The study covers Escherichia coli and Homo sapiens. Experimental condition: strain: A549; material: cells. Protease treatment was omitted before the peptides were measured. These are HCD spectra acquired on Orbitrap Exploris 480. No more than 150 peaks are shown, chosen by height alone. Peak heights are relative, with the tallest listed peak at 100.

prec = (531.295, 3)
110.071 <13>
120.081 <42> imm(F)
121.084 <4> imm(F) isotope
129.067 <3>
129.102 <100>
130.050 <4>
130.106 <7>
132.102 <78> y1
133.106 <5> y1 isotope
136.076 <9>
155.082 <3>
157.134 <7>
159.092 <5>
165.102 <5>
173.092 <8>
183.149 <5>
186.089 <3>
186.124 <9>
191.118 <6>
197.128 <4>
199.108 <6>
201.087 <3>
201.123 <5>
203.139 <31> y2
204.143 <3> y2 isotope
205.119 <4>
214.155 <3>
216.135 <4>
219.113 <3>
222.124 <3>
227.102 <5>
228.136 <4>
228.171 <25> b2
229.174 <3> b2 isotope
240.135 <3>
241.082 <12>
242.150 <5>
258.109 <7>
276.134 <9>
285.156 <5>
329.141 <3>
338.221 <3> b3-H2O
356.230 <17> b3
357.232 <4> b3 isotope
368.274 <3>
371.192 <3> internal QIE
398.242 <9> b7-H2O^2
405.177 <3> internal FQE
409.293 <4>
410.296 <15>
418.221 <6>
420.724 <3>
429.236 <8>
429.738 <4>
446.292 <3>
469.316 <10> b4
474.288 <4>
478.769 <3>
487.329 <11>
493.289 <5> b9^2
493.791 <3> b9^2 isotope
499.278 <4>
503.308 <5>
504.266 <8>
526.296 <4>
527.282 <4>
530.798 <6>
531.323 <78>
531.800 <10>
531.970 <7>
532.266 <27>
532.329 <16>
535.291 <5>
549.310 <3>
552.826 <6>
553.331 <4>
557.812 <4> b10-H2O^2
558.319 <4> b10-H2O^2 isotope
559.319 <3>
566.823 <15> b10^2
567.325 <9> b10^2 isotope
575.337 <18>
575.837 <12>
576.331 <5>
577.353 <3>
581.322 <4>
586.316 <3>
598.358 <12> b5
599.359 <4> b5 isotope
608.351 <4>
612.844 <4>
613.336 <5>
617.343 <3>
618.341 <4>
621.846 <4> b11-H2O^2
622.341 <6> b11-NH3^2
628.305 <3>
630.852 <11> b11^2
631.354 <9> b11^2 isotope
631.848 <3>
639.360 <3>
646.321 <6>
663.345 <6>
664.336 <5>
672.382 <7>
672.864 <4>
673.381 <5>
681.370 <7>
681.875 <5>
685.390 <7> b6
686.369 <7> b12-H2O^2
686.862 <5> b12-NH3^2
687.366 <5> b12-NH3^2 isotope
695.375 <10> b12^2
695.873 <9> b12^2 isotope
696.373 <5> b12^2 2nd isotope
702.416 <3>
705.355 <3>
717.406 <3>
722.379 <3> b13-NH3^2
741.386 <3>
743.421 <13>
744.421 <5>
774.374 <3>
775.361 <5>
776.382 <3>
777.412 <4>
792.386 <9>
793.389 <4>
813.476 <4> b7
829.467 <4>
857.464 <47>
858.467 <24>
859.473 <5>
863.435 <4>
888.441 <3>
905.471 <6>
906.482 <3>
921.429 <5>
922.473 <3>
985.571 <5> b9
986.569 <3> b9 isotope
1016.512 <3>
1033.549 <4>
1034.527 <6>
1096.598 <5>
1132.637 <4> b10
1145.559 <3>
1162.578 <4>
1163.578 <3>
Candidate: VKQIESKTAFQEAL
Confidence: 0.99
Lower-ranked matches: none found
Elemental formula: C71H118N18O23
Theoretical neutral mass: 1590.8617 Da
Share of listed intensity explained: 32%
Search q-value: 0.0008
Neutral mass: 1590.863 Da